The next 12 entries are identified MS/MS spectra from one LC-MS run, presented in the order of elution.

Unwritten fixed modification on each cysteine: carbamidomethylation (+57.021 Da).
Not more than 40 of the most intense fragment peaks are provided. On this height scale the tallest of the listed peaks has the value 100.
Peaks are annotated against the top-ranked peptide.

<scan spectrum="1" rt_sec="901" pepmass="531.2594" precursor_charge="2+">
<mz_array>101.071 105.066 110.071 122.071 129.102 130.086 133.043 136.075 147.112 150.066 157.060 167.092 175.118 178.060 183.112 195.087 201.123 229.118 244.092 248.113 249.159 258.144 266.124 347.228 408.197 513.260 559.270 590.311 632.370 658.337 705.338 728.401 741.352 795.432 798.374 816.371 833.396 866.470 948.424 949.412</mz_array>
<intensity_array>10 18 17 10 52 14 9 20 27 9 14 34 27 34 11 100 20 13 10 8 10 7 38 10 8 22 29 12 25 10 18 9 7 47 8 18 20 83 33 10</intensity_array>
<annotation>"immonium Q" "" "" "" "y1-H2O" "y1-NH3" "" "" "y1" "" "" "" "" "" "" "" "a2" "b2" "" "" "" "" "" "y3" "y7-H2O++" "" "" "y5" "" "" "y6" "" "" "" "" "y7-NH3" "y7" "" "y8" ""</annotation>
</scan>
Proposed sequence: LDQDNESLK - 0.99
Chemical formula: C43H72N12O19
Error: +0.5 ppm
Intensity explained: 29%
Measured neutral mass: 1060.504 Da
Residues whose order the peaks leave open: N5-E6, S7-L8
Probable co-eluting peptide: GHAYTVTGVR [z=2] - 175.118 y1 | 195.087 b2 | 266.124 b3 | 632.370 y6 | 795.432 y7 | 866.470 y8

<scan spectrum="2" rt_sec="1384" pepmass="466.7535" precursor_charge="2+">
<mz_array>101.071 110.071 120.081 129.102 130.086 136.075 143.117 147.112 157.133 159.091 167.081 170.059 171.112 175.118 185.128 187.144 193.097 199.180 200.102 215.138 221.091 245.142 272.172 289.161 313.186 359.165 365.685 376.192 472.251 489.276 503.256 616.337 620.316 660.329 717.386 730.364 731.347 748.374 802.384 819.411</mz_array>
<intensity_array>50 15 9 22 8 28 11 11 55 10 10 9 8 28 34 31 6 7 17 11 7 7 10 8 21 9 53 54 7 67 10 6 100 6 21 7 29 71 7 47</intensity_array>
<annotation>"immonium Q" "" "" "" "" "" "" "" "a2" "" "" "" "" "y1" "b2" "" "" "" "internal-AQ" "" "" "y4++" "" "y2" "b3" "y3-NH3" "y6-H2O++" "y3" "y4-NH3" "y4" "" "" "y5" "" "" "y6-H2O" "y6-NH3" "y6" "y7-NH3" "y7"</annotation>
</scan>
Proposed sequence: LAQMLSNR - 0.99
Chemical formula: C38H69N13O12S
Error: +1.6 ppm
Intensity explained: 72%
Measured neutral mass: 931.492 Da
Residues whose order the peaks leave open: none

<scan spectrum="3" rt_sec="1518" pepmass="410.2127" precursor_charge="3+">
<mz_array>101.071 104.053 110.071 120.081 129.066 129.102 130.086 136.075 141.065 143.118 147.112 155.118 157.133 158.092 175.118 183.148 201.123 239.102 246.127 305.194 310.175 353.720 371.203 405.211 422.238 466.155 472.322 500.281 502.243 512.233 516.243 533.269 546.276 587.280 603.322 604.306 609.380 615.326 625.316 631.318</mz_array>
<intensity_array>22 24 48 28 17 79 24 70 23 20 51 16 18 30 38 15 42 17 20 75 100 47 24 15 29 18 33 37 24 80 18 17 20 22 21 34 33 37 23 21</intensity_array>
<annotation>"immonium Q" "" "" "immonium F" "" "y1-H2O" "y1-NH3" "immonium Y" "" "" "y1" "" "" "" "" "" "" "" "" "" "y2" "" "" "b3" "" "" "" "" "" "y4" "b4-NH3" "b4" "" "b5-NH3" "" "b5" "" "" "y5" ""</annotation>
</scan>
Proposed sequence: KFEQALSDYK - 0.99
Chemical formula: C56H85N13O18
Error: +2.2 ppm
Intensity explained: 44%
Measured neutral mass: 1227.616 Da
Residues whose order the peaks leave open: K1-E3, S7-D8

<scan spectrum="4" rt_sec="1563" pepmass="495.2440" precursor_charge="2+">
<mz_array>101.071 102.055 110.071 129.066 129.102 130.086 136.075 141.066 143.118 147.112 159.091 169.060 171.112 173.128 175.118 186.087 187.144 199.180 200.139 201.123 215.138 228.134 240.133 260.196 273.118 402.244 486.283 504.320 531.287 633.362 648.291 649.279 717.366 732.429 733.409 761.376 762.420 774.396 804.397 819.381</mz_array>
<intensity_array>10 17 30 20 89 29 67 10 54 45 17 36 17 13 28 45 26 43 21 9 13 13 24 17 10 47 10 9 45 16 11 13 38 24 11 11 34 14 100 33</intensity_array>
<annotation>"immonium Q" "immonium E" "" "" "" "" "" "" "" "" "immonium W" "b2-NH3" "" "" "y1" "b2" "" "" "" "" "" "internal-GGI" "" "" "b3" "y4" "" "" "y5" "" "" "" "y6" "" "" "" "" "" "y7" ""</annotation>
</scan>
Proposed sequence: GQSWEGGIR - 0.99
Chemical formula: C42H64N14O14
Error: +0.8 ppm
Intensity explained: 36%
Measured neutral mass: 988.473 Da
Residues whose order the peaks leave open: G1-Q2, G6-I8

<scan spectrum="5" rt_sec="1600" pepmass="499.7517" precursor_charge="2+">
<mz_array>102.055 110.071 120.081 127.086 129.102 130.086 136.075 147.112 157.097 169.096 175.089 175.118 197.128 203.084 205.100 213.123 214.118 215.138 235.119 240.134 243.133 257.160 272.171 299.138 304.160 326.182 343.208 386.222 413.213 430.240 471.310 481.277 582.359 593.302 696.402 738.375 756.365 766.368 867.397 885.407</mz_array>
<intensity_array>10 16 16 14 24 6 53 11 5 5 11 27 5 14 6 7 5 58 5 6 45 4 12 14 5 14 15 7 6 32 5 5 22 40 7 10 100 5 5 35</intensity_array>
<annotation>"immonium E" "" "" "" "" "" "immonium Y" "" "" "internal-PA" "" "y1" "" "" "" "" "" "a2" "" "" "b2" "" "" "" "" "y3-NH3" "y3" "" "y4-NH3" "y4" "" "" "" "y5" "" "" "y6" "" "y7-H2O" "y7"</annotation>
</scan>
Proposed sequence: IEYYSPAR - 0.99
Chemical formula: C46H67N11O14
Error: +2.0 ppm
Intensity explained: 64%
Measured neutral mass: 997.489 Da
Residues whose order the peaks leave open: P6-A7

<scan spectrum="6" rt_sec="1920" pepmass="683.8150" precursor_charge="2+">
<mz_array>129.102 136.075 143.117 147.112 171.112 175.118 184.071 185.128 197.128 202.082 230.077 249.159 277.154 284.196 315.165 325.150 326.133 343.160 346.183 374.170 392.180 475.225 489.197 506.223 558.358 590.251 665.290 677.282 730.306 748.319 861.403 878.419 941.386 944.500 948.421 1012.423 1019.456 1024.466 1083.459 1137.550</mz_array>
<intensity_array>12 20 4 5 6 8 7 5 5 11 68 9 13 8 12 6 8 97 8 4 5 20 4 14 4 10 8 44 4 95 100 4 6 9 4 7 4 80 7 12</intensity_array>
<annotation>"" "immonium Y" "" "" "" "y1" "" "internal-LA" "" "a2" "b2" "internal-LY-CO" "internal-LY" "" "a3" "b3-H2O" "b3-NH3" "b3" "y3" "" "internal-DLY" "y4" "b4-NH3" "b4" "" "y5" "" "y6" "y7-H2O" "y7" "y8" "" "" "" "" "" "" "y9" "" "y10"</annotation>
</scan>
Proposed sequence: NDLYLASDENGR - 0.99
Chemical formula: C56H87N17O23
Error: -0.5 ppm
Intensity explained: 86%
Measured neutral mass: 1365.615 Da
Residues whose order the peaks leave open: N1-D2, N10-G11

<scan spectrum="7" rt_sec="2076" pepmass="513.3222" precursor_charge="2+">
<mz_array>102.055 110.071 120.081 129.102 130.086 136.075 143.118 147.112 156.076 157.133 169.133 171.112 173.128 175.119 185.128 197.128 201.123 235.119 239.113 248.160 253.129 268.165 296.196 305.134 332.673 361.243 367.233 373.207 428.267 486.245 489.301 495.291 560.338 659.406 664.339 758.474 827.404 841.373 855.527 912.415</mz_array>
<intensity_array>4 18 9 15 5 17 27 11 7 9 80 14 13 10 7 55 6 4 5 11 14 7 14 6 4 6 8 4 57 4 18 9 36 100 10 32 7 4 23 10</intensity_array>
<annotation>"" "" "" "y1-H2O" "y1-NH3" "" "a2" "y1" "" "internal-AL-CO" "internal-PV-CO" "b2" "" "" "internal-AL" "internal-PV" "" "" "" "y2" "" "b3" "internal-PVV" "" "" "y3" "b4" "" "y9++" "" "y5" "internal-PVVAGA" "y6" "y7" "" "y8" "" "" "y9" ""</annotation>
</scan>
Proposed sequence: VAPVVAGALTK - 0.99
Chemical formula: C47H84N12O13
Error: +1.7 ppm
Intensity explained: 77%
Measured neutral mass: 1024.630 Da
Residues whose order the peaks leave open: V1-A2, G7-A8

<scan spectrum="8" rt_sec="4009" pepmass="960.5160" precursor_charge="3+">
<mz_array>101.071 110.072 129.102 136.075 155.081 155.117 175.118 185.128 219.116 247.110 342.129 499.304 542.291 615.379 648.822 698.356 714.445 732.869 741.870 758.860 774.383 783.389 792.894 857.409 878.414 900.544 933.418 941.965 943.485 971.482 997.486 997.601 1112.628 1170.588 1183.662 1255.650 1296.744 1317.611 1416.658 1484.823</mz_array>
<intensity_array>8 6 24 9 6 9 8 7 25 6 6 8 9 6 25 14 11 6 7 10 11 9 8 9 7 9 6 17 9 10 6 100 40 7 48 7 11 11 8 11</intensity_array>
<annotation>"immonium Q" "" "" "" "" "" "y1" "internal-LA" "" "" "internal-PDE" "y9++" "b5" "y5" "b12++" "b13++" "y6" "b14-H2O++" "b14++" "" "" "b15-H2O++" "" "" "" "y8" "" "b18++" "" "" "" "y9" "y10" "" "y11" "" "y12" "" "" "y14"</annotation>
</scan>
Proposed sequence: KVAQDKPDELGDVSTLADPSVVEVIVR - 0.90
Chemical formula: C125H211N33O44
Error: -0.9 ppm
Intensity explained: 65%
Measured neutral mass: 2878.526 Da
Residues whose order the peaks leave open: K1-D5, K6-D12, S20-V21, E23-V26

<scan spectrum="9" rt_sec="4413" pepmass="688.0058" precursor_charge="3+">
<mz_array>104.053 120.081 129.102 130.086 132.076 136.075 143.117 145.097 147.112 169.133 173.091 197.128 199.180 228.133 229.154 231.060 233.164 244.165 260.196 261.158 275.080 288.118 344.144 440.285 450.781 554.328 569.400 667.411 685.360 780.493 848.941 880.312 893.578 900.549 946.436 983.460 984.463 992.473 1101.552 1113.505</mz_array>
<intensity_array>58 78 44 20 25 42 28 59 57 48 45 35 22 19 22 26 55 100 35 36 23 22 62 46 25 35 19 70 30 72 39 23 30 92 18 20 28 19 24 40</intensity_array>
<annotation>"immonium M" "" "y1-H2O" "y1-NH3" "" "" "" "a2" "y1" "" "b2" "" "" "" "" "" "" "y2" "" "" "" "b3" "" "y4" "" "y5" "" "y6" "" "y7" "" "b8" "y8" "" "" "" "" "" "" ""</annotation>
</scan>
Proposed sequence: TADMNSMEMSALIINPVPK - 0.99
Chemical formula: C87H148N22O29S3
Error: +0.5 ppm
Intensity explained: 43%
Measured neutral mass: 2060.996 Da
Residues whose order the peaks leave open: T1-A2, M4-E8, M9-A11, P16-V17

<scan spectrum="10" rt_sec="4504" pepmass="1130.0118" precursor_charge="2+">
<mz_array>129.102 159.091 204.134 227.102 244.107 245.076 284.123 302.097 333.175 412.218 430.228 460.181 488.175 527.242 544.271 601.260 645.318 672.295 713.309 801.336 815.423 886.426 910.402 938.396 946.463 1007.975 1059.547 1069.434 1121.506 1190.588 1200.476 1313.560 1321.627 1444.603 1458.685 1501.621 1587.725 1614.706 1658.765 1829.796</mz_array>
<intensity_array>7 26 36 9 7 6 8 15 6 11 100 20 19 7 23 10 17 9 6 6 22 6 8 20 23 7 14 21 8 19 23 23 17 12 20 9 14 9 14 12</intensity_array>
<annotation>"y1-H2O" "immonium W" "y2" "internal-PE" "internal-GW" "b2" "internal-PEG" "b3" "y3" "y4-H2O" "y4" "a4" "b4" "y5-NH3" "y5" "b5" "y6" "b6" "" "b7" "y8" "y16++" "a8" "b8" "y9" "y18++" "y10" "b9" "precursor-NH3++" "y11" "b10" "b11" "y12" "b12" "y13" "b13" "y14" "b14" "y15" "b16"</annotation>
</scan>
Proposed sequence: DEGWLAEHMMIMGLTNPEGK - 0.99
Chemical formula: C97H151N25O31S3
Error: -3.5 ppm
Intensity explained: 99%
Measured neutral mass: 2258.009 Da
Residues whose order the peaks leave open: D1-E2, G19-K20

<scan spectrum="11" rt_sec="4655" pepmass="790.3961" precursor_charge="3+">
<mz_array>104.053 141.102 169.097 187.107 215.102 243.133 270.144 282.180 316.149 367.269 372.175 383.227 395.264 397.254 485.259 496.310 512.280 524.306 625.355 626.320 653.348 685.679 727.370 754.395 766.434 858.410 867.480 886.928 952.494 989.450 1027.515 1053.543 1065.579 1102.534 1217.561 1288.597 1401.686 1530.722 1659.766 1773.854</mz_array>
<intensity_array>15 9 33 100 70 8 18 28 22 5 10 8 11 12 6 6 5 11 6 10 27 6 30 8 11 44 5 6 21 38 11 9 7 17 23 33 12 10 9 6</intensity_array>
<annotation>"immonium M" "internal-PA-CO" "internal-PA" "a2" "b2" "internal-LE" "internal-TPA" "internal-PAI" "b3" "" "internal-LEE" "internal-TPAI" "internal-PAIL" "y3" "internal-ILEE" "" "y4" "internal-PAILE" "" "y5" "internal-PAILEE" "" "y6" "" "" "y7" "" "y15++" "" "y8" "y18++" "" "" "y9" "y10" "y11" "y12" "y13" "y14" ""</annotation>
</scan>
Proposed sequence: DVTPAILEEIADLMMTNDHLK - 0.99
Chemical formula: C102H169N25O35S2
Error: +0.4 ppm
Intensity explained: 88%
Measured neutral mass: 2368.166 Da
Residues whose order the peaks leave open: D1-V2, P4-I6, H19-K21

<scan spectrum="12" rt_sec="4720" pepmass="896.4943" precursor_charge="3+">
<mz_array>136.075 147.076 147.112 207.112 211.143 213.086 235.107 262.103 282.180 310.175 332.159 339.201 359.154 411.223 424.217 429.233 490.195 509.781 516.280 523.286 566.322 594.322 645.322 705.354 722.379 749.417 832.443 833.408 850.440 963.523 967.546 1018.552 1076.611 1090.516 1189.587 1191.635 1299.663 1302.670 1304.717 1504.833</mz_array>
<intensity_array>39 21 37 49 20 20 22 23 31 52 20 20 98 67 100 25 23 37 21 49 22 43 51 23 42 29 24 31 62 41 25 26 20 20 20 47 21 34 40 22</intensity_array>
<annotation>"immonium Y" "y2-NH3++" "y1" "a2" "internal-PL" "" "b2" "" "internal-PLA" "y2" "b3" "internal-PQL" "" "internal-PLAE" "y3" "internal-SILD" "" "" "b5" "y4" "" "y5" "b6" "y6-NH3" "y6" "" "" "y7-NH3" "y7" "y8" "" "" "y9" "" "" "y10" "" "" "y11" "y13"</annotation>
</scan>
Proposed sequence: AYPLAEPQLTVSILDLLQQAVNYK - 0.99
Chemical formula: C124H199N29O37
Error: +1.1 ppm
Intensity explained: 70%
Measured neutral mass: 2686.461 Da
Residues whose order the peaks leave open: A1-Y2, L4-A5, P7-V11, S12-I13

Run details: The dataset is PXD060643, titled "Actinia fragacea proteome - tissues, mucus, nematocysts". The biological source of the sample is Actinia fragacea. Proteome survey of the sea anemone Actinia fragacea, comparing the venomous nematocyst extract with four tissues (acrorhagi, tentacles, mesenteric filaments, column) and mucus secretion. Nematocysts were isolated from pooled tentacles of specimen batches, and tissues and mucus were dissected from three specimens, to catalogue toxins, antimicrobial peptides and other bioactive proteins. The sample: material: nematocysts; extract: SDT buffer protein extract, trypsin digest. Cleaved with trypsin. Data were collected on Q Exactive HF.